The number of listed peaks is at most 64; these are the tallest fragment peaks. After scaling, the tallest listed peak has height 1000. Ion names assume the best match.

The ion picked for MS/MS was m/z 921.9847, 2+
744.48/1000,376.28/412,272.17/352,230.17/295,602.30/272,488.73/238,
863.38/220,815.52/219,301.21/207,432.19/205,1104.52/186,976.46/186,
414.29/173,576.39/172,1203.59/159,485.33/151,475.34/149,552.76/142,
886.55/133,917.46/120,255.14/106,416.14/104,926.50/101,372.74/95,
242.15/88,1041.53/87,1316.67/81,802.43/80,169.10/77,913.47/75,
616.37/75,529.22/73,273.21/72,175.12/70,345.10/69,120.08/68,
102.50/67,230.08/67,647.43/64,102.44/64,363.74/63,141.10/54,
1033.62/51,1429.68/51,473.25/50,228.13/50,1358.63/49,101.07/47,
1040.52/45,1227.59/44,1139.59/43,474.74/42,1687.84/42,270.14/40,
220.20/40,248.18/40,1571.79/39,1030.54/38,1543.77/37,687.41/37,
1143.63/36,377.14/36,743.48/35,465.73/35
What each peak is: 175.12 is y1 +R, 272.17 is y2 +P, 926.50 is y8, 1041.53 is y9 +D, 1227.59 is y11 +AD, 1358.63 is y12 +M, 1429.68 is y13 +A, 301.21 is b1 +(tmt)-A, 414.29 is b2 +L, 485.33 is b3 +A, 616.37 is b4 +M, 687.41 is b5 +A, 802.43 is b6 +D, 917.46 is b7 +D, 1030.54 is b8 +L, 1143.63 is b9 +L, 1571.79 is b13, 255.14 is y2-NH3, 273.21 is a1, 913.47 is p-NH3 2+, 101.07 is imm. Q, 230.17 is intact tag
Ranked matches:
#1 (tmt)-ALAMADDLLNQGEPR | confident, 99%
Modified residues: a TMT 6/10/11-plex tag on the N-terminus
Calculated monoisotopic mass: 1841.9508 Da
Mass error: +2.2 ppm
Explained intensity: 30%
Cleavages seen: 11 of 14
Precursor neutral mass: 1841.955 Da

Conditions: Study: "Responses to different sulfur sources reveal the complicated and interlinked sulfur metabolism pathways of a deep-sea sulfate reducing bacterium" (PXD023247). Organism: Oceanidesulfovibrio marinus. Digest: trypsin. Tandem mass spectra were obtained on Q Exactive Plus by means of HCD fragmentation.